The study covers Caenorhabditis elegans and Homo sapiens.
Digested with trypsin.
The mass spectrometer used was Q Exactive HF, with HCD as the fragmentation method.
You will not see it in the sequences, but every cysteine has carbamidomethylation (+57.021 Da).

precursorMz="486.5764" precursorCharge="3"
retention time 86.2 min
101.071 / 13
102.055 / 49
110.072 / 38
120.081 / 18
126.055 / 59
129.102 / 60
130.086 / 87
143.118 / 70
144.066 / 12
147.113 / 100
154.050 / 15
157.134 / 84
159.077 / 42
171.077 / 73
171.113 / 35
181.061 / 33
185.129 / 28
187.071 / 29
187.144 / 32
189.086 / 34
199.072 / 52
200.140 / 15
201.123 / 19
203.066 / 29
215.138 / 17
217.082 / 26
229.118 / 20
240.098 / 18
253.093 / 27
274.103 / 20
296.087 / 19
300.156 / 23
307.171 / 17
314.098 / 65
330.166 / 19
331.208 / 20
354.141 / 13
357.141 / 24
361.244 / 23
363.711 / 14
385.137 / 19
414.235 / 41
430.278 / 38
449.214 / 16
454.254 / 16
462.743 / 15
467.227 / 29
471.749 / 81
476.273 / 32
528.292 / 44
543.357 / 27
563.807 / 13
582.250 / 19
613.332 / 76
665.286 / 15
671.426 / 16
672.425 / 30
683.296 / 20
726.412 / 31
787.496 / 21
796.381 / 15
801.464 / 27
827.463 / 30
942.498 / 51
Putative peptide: ESDALDTLHDTIK
Est. probability: 99%
Mods: none
Intensity explained: 68%
Source protein: Eukaryotic translation initiation factor 3 subunit A (egl-45, P34339)
Location: 25-37
Observed mass: 1456.707 Da
Peak assignments: 147.113 is y1; 130.086 is y1-NH3; 157.134 is int AL-CO; 471.749 is y8++; 613.332 is y5; 314.098 is b3-H2O; 129.102 is y1-H2O; 199.072 is b2-H2O; 942.498 is y8; 102.055 is a1; 528.292 is y9++; 159.077 is int DA-CO; 414.235 is y7++; 110.072 is imm H; 189.086 is a2; 187.144 is int TL-CO; 476.273 is y4; 726.412 is y6; 827.463 is y7; 187.071 is int DA; 467.227 is int DTLH; 203.066 is int SD; 185.129 is int AL; 253.093 is int HD; 217.082 is b2; 361.244 is y3; 300.156 is int DAL; 229.118 is int LD; 274.103 is int SDA; 330.166 is int LDT; 385.137 is b4-H2O; 201.123 is int LD-CO; 307.171 is y5++; 215.138 is int TL; 462.743 is y8-H2O++; 363.711 is y6++; 563.807 is y10++; 354.141 is int HDT